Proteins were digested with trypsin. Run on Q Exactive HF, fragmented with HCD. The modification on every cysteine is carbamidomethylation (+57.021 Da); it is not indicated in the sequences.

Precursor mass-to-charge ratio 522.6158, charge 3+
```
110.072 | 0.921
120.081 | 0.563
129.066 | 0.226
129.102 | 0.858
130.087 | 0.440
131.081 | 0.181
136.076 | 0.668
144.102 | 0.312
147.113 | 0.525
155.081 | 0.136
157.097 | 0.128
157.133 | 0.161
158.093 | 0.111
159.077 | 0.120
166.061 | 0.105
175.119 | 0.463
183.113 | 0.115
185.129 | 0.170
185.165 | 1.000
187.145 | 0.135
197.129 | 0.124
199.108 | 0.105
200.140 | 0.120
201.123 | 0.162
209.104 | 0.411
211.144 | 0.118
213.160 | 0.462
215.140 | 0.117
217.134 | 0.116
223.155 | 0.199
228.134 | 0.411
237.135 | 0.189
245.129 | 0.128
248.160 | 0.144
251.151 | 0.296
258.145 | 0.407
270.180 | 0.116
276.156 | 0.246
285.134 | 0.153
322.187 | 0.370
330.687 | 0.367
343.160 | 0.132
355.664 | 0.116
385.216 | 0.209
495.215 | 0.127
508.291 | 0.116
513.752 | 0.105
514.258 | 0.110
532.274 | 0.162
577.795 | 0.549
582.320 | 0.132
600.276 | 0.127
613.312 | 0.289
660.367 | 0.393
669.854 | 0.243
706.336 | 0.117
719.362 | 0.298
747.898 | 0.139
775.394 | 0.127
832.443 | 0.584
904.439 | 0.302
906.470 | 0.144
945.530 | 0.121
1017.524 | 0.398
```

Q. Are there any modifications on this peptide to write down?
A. None to report.

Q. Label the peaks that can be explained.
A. 110.072 -> imm. H, 129.066 -> b2, 129.102 -> y1-H2O, 130.087 -> y1-NH3, 147.113 -> y1, 200.140 -> a3, 228.134 -> b3, 258.145 -> y2-H2O, 270.180 -> int(GVL), 276.156 -> y2, 322.187 -> int(LAH), 330.687 -> y5(2+), 385.216 -> int(DIR), 577.795 -> y9(2+), 613.312 -> y10(2+), 660.367 -> y5, 669.854 -> y11(2+), 747.898 -> y13(2+), 775.394 -> y6, 904.439 -> y7, 906.470 -> b9, 1017.524 -> y8

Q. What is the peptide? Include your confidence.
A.
1. AGVLAHLEDIRDEK (0.99)

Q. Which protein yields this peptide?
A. Myosin-4 (unc-54, P02566, Caenorhabditis elegans), residues 776 to 789.

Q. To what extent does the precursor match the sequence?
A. m/z (calc) = 522.6142; error = +3.0 ppm.

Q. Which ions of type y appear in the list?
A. y1, y2, y5, y6, y7, y8, y9, y10, y11 and y13.

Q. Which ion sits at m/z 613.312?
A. Ion: y10(2+). m/z: 613.312. Corresponds to the last 10 residues (AHLEDIRDEK), charge 2+.